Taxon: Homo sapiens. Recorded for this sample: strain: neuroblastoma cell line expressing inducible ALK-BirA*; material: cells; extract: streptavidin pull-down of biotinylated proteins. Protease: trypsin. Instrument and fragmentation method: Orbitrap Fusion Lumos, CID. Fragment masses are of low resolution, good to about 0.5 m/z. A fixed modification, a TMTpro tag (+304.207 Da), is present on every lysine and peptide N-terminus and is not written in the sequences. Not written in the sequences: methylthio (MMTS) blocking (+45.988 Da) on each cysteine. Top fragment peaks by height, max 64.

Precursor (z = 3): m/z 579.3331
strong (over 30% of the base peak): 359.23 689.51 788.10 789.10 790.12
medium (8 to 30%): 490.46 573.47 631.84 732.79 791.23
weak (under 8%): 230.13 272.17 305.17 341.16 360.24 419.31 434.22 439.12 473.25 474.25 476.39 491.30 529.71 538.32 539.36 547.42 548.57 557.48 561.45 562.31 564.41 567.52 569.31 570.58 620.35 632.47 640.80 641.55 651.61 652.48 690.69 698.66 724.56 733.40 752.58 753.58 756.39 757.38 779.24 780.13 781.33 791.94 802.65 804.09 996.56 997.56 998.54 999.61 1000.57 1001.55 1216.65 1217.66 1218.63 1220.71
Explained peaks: 272.17 is y2, 359.23 is y3, 360.24 is y3 isotope, 434.22 is b1, 474.25 is y4, 490.46 is b3²⁺, 547.42 is b2, 567.52 is b5²⁺, 573.47 is prec-H2O³⁺, 631.84 is b6²⁺, 689.51 is b7²⁺, 732.79 is b8²⁺, 757.38 is y7
Plausible peptides:
1. ELKPGEN[Deamidated]SPR [near certain]
Modifications: deamidation on N7
Formula: C63[13C]14H128N16[15N]4O24
Calculated monoisotopic mass: 1734.9761 Da
Matched intensity: 44%
Bond coverage: 7 of 9
Organism: Homo sapiens
Order taken from the database: P4-G5, P9-R10